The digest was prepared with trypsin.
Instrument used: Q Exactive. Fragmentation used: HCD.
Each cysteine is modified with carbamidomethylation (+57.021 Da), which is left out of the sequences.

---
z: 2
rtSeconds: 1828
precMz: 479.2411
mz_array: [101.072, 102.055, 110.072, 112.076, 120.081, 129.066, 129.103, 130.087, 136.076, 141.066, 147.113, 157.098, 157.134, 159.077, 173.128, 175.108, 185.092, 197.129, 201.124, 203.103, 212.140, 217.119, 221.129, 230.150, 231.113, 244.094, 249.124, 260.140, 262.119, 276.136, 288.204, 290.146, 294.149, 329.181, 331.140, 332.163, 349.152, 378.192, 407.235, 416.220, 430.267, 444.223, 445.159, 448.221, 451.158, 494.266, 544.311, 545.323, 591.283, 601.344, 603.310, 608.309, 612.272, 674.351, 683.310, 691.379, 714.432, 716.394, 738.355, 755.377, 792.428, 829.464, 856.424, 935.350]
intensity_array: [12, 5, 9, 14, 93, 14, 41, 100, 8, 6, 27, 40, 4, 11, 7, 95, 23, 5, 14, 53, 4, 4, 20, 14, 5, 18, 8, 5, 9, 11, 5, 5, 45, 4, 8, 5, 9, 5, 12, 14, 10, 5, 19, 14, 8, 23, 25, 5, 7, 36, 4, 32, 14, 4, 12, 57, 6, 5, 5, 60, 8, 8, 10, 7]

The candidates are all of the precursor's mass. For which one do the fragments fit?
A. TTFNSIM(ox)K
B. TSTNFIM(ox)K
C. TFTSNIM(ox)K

A
Ion types: b and y; matched: 9 for A, 4 for B and 6 for C.

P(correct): 0.99
Peak identities:
- y1 +K, 147.11
- y2 +M(ox), 294.15
- y3 +I, 407.24
- y4 +S, 494.27
- y5 +N, 608.31
- y6 +F, 755.38
- y6²⁺, 378.19
- y7 +T, 856.42
- b2 +TT, 203.10
- y1-H2O, 129.10
- y1-NH3, 130.09
- y2-CH4SO, 230.15
- y2-H2O, 276.14
- y4-CH4SO, 430.27
- y5-CH4SO, 544.31
- y5-NH3, 591.28
- y6-CH4SO, 691.38
- y6-NH3, 738.36
- y7-CH4SO, 792.43
- b2-H2O, 185.09
- b3-H2O, 332.16
- a2, 175.11
- internal-SI-CO, 173.13
- internal-SI, 201.12
- internal-TF-CO, 221.13
- internal-TF-H2O, 231.11
- internal-TF, 249.12
- internal-FN, 262.12
- internal-FNS-H2O, 331.14
- internal-FNS, 349.15
- Imm-F, 120.08